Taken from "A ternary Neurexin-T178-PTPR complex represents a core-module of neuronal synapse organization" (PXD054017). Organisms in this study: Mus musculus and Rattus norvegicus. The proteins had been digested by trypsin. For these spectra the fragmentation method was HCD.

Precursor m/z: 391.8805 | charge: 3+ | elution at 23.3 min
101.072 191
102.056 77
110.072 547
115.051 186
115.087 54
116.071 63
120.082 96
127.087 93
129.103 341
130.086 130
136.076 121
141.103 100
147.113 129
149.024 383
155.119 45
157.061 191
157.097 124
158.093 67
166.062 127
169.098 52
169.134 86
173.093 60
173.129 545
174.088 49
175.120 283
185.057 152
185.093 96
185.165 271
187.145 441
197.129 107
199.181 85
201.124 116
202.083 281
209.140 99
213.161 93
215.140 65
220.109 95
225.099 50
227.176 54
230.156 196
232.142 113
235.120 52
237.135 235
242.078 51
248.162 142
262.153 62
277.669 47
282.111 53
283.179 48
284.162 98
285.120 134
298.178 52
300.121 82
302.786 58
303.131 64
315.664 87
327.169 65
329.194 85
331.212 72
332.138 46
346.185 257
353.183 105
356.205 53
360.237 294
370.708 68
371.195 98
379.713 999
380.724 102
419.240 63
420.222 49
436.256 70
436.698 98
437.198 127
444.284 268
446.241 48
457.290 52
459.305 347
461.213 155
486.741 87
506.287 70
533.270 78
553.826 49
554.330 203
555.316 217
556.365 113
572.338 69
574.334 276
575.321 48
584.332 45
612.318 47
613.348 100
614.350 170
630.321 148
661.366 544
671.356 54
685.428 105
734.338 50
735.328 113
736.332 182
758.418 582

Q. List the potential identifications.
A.
1. SNTLPSDVGRK (prob. 99%)

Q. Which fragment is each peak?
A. 129.103 [y1-H2O+] | 130.086 [y1-NH3+] | 147.113 [y1+] | 174.088 [a2+] | 185.057 [b2-NH3+] | 202.083 [b2+] | 230.156 [y4++] | 282.111 [int(PSD-H2O)] | 285.120 [b3-H2O+] | 298.178 [int(LPS)] | 300.121 [int(PSD)] | 303.131 [b3+] | 360.237 [y3+] | 370.708 [y7-H2O++] | 379.713 [y7++] | 436.256 [y8++] | 459.305 [y4+] | 574.334 [y5+] | 661.366 [y6+] | 758.418 [y7+]

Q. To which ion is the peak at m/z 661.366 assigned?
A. The peak at m/z 661.366 is the ion y6+, which here means the last 6 residues (SDVGRK), charge 1+.

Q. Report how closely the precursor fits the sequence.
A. Against the calculated m/z of 391.8789, the error is +4.0 ppm.